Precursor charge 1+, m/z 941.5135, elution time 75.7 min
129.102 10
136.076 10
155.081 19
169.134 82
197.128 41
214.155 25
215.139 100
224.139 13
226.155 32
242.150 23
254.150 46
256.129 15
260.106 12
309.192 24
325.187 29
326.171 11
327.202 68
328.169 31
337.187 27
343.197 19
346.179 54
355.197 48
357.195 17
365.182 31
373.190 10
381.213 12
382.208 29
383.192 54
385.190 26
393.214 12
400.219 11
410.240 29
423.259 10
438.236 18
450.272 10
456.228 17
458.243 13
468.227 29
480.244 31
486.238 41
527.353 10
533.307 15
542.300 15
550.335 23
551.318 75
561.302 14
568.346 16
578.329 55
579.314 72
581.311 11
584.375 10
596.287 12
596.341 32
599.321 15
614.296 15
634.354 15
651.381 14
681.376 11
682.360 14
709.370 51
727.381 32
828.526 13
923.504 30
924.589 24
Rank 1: QLTGPVMPV
Est. probability: 99%
Modifications: none
Formula: C42H72N10O12S
Precursor mass error: +1.1 ppm
Share of listed intensity explained: 51%
From protein: Large ribosomal subunit protein eL13 (RPL13, P26373)
Protein positions: 149-157
Species: Homo sapiens
Neutral mass: 940.506 Da
Order not fixed by the main ion series: Q1-L2, P5-V6, P8-V9
Identified fragments: 215.139 -> y2, 579.314 -> b6-NH3, 578.329 -> b6-H2O, 346.179 -> y3, 383.192 -> b4-NH3, 709.370 -> b7-H2O, 355.197 -> int(TGPV), 254.150 -> int(GPV), 197.128 -> y2-H2O, 596.341 -> b6, 727.381 -> b7, 328.169 -> y3-H2O, 480.244 -> b5-NH3, 923.504 -> parent-H2O, 382.208 -> b4-H2O, 385.190 -> int(GPVM), 214.155 -> a2, 242.150 -> b2, 343.197 -> b3, 568.346 -> a6, 599.321 -> y6, 256.129 -> int(TGP), 542.300 -> y5, 682.360 -> y7-H2O, 400.219 -> b4

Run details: The sample derives from Homo sapiens. Recorded for this sample: extract: HLA-I bound peptides (immunoprecipitation). Enzyme field: none; sample not digested. Instrument: Orbitrap Fusion Lumos, HCD.